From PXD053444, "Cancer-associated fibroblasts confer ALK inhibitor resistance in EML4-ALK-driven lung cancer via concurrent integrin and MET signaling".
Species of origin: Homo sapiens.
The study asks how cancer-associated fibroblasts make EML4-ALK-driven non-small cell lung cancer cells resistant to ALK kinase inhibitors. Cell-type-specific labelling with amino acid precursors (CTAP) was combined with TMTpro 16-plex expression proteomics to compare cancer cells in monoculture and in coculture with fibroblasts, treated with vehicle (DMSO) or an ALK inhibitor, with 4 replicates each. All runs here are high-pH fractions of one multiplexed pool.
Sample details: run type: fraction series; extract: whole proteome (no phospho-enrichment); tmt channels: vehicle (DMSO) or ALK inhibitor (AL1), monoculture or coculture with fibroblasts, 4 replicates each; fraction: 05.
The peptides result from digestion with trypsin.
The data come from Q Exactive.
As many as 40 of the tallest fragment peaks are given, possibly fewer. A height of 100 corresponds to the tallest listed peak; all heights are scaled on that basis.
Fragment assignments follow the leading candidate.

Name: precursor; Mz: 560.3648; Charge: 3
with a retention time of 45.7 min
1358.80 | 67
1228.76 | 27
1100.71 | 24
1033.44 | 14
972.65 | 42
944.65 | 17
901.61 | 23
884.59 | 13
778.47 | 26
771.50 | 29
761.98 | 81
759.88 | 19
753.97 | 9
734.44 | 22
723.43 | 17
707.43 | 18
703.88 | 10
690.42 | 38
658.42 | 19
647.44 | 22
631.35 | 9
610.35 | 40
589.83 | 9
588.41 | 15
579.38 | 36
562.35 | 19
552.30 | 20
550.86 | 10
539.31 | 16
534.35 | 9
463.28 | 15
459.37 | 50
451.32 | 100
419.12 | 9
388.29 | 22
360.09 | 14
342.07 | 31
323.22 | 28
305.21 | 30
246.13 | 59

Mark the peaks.
mz,ion
451.32,y1 +K[TMTpro]
579.38,y2 +Q
707.43,y3 +Q
778.47,y4 +A
901.61,b5
972.65,b6 +A
1100.71,b7 +Q
550.86,b7^2+
1228.76,b8 +Q
562.35,y2-NH3
658.42,b3-NH3
771.50,b4-NH3
884.59,b5-NH3
944.65,a6
305.21,whole tag

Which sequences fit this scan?
[TMTpro]-RLTLLAQQK[TMTpro]
Estimated probability: 0.98
Runners-up: nothing close

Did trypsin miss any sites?
1, located after R1.

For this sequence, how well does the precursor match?
A theoretical m/z of 560.3656 puts the error at -1.5 ppm.